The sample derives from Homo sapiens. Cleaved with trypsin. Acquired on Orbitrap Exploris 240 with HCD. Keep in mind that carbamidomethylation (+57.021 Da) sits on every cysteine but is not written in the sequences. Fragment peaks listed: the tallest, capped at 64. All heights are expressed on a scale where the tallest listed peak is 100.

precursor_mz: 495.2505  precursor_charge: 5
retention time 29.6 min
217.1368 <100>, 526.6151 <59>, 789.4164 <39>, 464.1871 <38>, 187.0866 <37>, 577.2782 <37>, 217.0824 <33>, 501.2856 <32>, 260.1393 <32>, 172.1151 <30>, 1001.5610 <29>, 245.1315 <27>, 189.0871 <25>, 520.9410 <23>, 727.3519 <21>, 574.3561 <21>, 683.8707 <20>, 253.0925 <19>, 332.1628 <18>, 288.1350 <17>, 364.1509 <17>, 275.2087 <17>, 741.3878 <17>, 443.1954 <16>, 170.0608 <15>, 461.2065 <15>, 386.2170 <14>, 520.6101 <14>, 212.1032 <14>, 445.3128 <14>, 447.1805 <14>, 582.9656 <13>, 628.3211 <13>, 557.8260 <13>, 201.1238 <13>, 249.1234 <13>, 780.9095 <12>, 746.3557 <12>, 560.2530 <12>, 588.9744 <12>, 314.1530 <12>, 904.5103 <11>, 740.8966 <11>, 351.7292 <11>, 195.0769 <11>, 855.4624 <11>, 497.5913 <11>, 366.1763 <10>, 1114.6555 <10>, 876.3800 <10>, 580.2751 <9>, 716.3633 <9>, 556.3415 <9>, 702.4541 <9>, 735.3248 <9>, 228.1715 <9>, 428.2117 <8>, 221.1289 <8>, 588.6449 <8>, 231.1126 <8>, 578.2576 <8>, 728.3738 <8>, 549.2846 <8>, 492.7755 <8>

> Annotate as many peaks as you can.
189.09  internal-SE-CO
201.12  internal-IS
212.10  internal-PN
217.08  internal-SE
217.14  a2
221.13  internal-FT-CO
228.17  internal-VK
231.11  internal-FT-H2O
245.13  b2
249.12  internal-FT
253.09  internal-HD
260.14  internal-TW-CO
275.21  y2
288.14  internal-TW
314.15  b3-H2O
332.16  b3
351.73  y6++
364.15  internal-SEF
366.18  internal-HDL
428.21  internal-PSDK
443.20  b4-H2O
445.31  y4
461.21  b4
464.19  internal-PNHD
492.78  y9-NH3++
501.29  y9++
526.62  y14+++
556.34  y5-H2O
557.83  y10++
574.36  y5
588.64  y15+++
588.97  y15+++ isotope
683.87  y12++
702.45  y6
740.90  y13++
780.91  y14-NH3++
789.42  y14++
904.51  y8
1001.56  y9
1114.66  y10

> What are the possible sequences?
MISEFTWPNHDLPSDKEAVKK
Chance of being right: 0.99

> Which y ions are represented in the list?
y2, y4, y5, y6, y8, y9, y10, y12, y13, y14 and y15.